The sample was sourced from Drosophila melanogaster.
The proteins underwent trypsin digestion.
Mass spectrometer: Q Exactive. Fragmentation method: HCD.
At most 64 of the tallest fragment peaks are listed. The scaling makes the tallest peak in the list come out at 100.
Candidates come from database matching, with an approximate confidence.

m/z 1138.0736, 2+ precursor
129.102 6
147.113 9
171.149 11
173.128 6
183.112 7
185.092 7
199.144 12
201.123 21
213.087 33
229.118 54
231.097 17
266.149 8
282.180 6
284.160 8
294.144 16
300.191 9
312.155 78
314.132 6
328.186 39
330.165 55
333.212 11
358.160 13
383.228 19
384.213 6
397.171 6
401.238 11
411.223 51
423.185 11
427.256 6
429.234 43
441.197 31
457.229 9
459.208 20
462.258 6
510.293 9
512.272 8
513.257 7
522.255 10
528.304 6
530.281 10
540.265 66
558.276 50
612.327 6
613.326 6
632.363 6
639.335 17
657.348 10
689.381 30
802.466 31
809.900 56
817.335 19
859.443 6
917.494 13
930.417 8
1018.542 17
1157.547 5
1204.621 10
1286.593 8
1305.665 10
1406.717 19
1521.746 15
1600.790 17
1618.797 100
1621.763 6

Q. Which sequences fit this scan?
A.
  ETVVEVPN[Deamidated]TTWTDIGGLESVK (99%)

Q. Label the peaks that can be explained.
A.
- y(1)-H2O, 129.10
- y(1), 147.11
- internal-VV-CO, 171.15
- internal-TV-CO, 173.13
- internal-TV-H2O, 183.11
- internal-VV, 199.14
- internal-TV, 201.12
- b(2)-H2O, 213.09
- internal-VE, 229.12
- b(2), 231.10
- internal-TVV-H2O, 282.18
- internal-TVV, 300.19
- b(3)-H2O, 312.16
- internal-PN[Deamidated]T, 314.13
- internal-VVE, 328.19
- b(3), 330.17
- y(3), 333.21
- a(4), 401.24
- b(4)-H2O, 411.22
- internal-VVEV, 427.26
- b(4), 429.23
- internal-EVPN[Deamidated], 441.20
- y(4), 462.26
- a(5), 530.28
- b(5)-H2O, 540.27
- b(5), 558.28
- y(6), 632.36
- b(6)-H2O, 639.34
- b(6), 657.35
- y(7), 689.38
- y(8), 802.47
- y(15)^2, 809.90
- y(16)^2, 859.44
- y(9), 917.49
- y(10), 1018.54
- y(11), 1204.62
- y(12), 1305.67
- y(13), 1406.72
- y(14), 1521.75
- y(15)-H2O, 1600.79
- y(15), 1618.80

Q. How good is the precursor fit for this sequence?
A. Calculation gives m/z 1138.0706, hence an error of +2.6 ppm.

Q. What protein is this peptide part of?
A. Transitional endoplasmic reticulum ATPase TER94 (TER94, Q7KN62), residues 463 to 483; number of other genes with the same peptide: 1.

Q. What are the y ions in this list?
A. y1, y3, y4, y6, y7, y8, y9, y10, y11, y12, y13, y14, y15 and y16.

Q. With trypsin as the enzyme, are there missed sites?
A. No missed cleavages.